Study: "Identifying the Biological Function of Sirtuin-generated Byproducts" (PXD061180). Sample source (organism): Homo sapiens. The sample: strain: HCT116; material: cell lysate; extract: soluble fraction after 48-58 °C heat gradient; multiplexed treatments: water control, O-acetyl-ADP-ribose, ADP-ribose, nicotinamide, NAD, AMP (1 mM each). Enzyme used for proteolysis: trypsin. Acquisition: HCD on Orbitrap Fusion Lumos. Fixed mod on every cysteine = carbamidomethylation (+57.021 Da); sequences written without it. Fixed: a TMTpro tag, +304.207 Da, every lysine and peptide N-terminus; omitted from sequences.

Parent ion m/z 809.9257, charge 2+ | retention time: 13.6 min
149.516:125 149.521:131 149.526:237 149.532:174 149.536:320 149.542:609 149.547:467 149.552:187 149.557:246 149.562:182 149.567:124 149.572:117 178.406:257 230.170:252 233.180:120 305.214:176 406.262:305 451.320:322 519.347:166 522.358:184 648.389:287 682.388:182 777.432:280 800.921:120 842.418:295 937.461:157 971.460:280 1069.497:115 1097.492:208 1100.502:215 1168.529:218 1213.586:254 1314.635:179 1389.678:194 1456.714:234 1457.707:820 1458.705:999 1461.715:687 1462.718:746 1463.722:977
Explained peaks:
451.320  y1+ +K
522.358  y2+ +A
682.388  y3+ +C
842.418  y4+ +C
971.460  y5+ +E
1100.502  y6+ +E
1213.586  y7+ +L
406.262  b1+ +T
519.347  b2+ +L
648.389  b3+ +E
777.432  b4+ +E
937.461  b5+ +C
1097.492  b6+ +C
1168.529  b7+ +A
1069.497  a6+
800.921  p-H2O++
305.214  intact tag
Top hit: TLEECCAK (prob. 99%)
Modified residues: only the fixed ones; Calculated mass: 1617.8352 Da; Mass error: +1.0 ppm; Explained intensity: 31%; Protein: Albumin (ALB, P02769); Residues: 379-386; Organism: Bos taurus; Measured neutral mass: 1617.837 Da; Specificity: one end was not made by the enzyme; Order taken from the database: none